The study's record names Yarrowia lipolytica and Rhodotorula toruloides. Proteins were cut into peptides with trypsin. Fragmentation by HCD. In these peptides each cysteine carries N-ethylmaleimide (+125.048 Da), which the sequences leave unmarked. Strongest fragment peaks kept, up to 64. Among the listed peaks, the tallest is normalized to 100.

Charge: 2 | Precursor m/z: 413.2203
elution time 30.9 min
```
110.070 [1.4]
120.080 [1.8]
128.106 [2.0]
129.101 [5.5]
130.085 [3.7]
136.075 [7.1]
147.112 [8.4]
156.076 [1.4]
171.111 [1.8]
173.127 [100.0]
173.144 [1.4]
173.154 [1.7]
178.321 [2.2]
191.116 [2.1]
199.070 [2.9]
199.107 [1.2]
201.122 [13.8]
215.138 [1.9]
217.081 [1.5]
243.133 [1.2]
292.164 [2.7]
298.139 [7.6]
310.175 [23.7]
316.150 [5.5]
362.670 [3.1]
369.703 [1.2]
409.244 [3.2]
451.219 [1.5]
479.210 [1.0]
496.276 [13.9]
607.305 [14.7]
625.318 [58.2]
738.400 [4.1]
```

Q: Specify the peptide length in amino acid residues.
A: Length: 7 residues.

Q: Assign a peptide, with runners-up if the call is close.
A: SLESVYK - confident

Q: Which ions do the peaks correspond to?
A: y1-H2O 129.101 | y1-NH3 130.085 | imm Y 136.075 | y1 147.112 | a2 173.127 | internal ES-H2O 199.070 | b2 201.122 | internal LE-CO 215.138 | internal ES 217.081 | internal LE 243.133 | y2-H2O 292.164 | internal ESV-H2O 298.139 | y2 310.175 | internal ESV 316.150 | y6++ 369.703 | y3 409.244 | internal ESVY 479.210 | y4 496.276 | y5-H2O 607.305 | y5 625.318 | y6 738.400

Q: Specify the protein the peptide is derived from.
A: RHTO0S31e00562g1_1 (RHTO0S_31e00562g, A0A061BK10, Rhodotorula toruloides), residues 612 to 618 (not unique: other genes encoding it, 2).